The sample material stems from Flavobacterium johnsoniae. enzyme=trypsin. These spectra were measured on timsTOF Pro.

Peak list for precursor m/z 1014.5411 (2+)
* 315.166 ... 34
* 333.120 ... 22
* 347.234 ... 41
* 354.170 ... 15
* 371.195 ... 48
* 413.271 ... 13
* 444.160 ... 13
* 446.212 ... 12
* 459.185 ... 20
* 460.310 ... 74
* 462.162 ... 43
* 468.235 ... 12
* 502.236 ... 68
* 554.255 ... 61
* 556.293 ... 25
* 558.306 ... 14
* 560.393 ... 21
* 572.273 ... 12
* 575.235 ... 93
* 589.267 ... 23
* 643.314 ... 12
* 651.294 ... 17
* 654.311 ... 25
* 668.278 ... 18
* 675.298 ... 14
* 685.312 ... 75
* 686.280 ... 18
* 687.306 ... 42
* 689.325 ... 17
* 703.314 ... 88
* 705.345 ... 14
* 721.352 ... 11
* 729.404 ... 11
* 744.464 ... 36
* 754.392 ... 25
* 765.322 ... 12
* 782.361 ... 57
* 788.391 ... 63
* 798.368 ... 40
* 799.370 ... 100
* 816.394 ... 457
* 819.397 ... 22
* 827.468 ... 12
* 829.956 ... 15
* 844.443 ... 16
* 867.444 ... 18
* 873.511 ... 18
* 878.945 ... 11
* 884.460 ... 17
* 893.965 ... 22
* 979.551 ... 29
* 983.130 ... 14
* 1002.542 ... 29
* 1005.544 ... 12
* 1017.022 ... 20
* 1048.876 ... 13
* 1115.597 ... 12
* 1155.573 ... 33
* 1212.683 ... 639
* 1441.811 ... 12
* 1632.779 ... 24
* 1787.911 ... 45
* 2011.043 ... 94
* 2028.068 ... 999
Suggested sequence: IQEMSNIPLEEGQVIISK (confidence 0.99)
Calculated monoisotopic mass: 2027.0609 Da | Bonds covered: 11 of 17 | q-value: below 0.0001 | Protein: CcoQ/FixQ family Cbb3-type cytochrome c oxidase assembly chaperone (SAMN05444388_105282, A0A1M5P954) | Protein positions: 45-62 | Measured neutral mass: 2027.068 Da
Annotated peaks: 315.17 (int(SNI)) | 347.23 (y3) | 354.17 (b3-NH3) | 371.20 (b3) | 460.31 (y4) | 502.24 (b4) | 589.27 (b5) | 654.31 (int(PLEEGQ)) | 686.28 (b6-NH3) | 703.31 (b6) | 744.46 (y7) | 798.37 (b7-H2O) | 799.37 (b7-NH3) | 816.39 (b7) | 873.51 (y8) | 893.97 (y16²⁺) | 1002.54 (y9) | 1005.54 (prec-H2O²⁺) | 1155.57 (b10) | 1212.68 (y11) | 2028.07 (prec)